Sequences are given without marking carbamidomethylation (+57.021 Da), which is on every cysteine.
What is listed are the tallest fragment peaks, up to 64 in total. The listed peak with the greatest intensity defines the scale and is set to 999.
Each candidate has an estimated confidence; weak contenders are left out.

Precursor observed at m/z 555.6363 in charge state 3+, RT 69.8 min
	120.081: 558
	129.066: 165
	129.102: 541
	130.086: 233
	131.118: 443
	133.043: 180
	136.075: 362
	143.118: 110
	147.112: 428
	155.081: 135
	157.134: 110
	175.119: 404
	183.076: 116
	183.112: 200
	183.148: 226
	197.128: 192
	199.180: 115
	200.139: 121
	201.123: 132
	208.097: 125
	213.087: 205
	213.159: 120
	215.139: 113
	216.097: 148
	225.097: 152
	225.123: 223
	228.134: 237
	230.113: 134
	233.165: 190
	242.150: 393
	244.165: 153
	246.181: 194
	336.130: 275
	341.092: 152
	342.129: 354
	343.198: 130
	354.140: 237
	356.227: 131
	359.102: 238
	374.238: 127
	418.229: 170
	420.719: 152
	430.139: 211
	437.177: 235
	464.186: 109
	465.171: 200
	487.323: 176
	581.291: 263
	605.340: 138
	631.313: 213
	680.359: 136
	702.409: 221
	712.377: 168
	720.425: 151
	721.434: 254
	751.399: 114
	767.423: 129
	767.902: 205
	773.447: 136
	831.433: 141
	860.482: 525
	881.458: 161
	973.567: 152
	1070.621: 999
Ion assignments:
147.112,y1 +K
246.181,y2 +V
374.238,y3 +Q
487.323,y4 +I
244.165,y4²⁺
702.409,y6 +SQ
773.447,y7 +A
860.482,y8 +S
973.567,y9 +L
1070.621,y10 +P
712.377,y13²⁺ +Q[+0.9840]SH
242.150,b2 +LQ
129.102,y1-H2O
130.086,y1-NH3
356.227,y3-H2O
767.902,y14-NH3²⁺
225.123,b2-NH3
343.198,a3
336.130,internal-Q[+0.9840]SH-H2O
354.140,internal-Q[+0.9840]SH
Assignment: LQQ[+0.9840]SHPLSASQIQVK
Match confidence: 95%
Modified residues: deamidation on Q3; Error: -1.4 ppm; Cleavages seen: 10 of 14; From protein: Spectrin alpha chain, non-erythrocytic 1 (Sptan1, P16546); Measured neutral mass: 1663.887 Da; Stretches of unproven order: L1-Q2, Q3-H5, S10-Q11

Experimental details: Sample source (organism): Mus musculus. Recorded for this sample: material: whole brain lysate immunoprecipitate; treatment: anti-Gαo IP, GDP; dose: 100 µM nucleotide; extract: gel plug in-gel tryptic digest. The sample was digested using trypsin. Fragment spectra were generated by HCD and measured on Q Exactive Plus.